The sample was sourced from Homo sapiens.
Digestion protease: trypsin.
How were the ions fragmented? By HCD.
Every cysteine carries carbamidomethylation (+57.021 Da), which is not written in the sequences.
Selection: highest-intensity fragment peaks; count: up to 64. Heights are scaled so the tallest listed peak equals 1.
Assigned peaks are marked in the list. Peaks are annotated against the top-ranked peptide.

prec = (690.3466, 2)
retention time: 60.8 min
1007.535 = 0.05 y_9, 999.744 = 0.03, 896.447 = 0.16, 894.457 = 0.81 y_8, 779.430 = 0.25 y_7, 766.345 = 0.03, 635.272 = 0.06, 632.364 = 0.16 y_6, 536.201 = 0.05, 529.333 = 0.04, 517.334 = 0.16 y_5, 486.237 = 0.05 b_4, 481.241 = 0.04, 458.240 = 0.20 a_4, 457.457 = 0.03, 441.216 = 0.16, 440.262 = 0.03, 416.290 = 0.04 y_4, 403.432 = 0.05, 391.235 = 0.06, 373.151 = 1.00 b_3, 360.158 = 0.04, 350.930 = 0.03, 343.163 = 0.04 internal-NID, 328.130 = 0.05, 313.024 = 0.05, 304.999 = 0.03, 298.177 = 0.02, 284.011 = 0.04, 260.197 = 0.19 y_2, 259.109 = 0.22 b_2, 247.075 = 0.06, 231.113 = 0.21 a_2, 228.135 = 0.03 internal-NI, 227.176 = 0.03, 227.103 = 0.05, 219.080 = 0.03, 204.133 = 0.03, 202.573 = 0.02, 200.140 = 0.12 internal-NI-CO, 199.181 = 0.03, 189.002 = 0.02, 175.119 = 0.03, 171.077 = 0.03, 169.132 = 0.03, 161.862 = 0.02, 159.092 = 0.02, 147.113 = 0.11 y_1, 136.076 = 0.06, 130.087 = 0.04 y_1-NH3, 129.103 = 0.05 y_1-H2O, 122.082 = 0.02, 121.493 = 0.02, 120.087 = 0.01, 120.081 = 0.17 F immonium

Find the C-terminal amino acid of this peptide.
K = lysine.

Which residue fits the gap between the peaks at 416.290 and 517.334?
With a residue mass of 101.048, threonine (T) matches the gap of 101.044.

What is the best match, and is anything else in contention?
#1 (pyro)-QFNIDFDTGVLK, probability 99%

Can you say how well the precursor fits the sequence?
Calculated m/z: 690.3457; error: +1.3 ppm.

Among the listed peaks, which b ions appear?
b2, b3 and b4.

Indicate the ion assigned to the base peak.
The signal at m/z 373.151 corresponds to b_3, namely the first 3 residues (QFN), charge 1+.